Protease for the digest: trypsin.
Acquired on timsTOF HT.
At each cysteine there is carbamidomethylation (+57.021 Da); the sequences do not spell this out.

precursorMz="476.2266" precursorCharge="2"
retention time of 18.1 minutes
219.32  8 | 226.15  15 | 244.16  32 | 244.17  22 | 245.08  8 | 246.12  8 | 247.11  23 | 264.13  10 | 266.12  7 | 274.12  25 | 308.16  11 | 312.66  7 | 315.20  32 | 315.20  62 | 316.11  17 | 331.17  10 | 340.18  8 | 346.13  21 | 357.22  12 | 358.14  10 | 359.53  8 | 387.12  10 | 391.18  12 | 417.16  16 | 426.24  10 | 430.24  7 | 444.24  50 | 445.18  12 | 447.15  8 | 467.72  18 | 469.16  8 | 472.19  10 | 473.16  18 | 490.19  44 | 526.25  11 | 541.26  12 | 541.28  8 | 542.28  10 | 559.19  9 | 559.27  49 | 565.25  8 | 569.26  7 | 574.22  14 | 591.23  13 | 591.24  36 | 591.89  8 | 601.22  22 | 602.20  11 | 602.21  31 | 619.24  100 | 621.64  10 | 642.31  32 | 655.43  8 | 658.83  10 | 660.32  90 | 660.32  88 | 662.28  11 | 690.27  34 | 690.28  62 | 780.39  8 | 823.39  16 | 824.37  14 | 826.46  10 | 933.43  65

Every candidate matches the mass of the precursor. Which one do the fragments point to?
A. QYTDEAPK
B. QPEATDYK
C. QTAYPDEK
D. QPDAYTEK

A: QYTDEAPK. Matching b and y ions: 6 for A, 2 for B, 2 for C and 1 for D.

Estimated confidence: 0.99
Fragment matches:
  244.17 y2 +PK
  315.20 y3 +A
  444.24 y4 +E
  559.27 y5 +D
  660.32 y6 +T
  823.39 y7 +Y
  426.24 y4-H2O
  541.26 y5-H2O
  642.31 y6-H2O
  274.12 b2-H2O
  490.19 b4-H2O
  619.24 b5-H2O
  690.27 b6-H2O
  264.13 a2
  245.08 int(DE)
  316.11 int(DEA)
  346.13 int(TDE)